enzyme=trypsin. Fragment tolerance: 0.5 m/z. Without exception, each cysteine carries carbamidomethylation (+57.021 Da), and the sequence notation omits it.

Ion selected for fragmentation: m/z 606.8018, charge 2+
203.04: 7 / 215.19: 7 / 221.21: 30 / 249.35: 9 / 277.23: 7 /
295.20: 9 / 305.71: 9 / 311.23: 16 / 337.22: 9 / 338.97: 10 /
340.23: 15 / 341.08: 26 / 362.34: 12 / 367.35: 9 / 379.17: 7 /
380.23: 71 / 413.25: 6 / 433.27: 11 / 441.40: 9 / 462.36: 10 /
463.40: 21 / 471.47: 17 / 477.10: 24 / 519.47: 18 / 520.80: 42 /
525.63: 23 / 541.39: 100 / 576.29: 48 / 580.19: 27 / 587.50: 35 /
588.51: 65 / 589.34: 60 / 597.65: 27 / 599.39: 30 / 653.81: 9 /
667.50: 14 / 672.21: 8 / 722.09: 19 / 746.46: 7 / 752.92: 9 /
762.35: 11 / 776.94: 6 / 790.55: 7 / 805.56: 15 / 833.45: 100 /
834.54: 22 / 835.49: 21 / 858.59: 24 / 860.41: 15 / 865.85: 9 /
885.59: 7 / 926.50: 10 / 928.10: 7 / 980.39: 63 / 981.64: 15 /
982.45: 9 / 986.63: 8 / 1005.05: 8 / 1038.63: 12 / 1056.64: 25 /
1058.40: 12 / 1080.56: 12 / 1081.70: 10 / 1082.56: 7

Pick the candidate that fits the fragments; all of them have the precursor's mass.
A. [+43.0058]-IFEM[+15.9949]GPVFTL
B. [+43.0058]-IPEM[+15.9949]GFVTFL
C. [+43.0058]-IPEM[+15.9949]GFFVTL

Answer: A

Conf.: 90%
Fragment matches: {"y2-18": 215.19, "y3": 380.23, "b3": 433.27, "y5": 576.29, "b4": 580.19, "precursor-18(2+)": 597.65, "y7-18": 762.35, "b7": 833.45, "b7 iso1": 834.54, "b8": 980.39, "y9": 1056.64}